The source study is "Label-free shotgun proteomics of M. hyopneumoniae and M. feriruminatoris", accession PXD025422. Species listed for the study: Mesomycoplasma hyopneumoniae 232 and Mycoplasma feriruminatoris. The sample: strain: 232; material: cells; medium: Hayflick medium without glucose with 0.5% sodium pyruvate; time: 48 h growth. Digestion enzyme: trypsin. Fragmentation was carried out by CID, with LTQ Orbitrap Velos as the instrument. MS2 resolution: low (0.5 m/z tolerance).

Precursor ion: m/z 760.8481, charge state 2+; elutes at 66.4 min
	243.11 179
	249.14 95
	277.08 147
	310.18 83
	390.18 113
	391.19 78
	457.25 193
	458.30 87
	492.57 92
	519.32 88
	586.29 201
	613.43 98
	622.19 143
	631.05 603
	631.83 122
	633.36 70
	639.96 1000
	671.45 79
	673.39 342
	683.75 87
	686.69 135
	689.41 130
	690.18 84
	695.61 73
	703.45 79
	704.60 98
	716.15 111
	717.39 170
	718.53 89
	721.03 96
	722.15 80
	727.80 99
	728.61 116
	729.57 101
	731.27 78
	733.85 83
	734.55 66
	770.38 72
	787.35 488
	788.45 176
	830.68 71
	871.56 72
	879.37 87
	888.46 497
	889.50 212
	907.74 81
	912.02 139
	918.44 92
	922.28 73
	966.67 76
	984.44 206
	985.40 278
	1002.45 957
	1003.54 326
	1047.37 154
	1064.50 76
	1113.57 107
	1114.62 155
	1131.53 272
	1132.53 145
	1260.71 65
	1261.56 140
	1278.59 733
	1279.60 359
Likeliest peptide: LEFENTNSEFYK - 99%
Formula: C69H97N15O24
Error: -0.9 ppm
Cleavages seen: 10 of 11
From protein: P60-like lipoprotein (mhp364, Q600U0)
Protein positions: 78-89
Organism: Mesomycoplasma hyopneumoniae
Order not fixed by the main ion series: Y11-K12
Identified fragments: y10++ 639.96 | y8 1002.45 | y10 1278.59 | y7 888.46 | y6 787.35 | y10 M+1 1279.60 | y5 673.39 | y8 M+1 1003.54 | y8-NH3 985.40 | y9 1131.53 | y7 M+1 889.50 | y8-H2O 984.44 | y4 586.29 | y3 457.25 | b2 243.11 | y6 M+1 788.45 | b6-NH3 717.39 | b9-NH3 1047.37 | y9 M+1 1132.53 | y10-NH3 1261.56 | b3 390.18 | y11++ 704.60 | b8-NH3 918.44 | b6-NH3 M+1 718.53 | b4 519.32 | y2 310.18 | b9 1064.50 | y6-NH3 770.38 | b5 633.36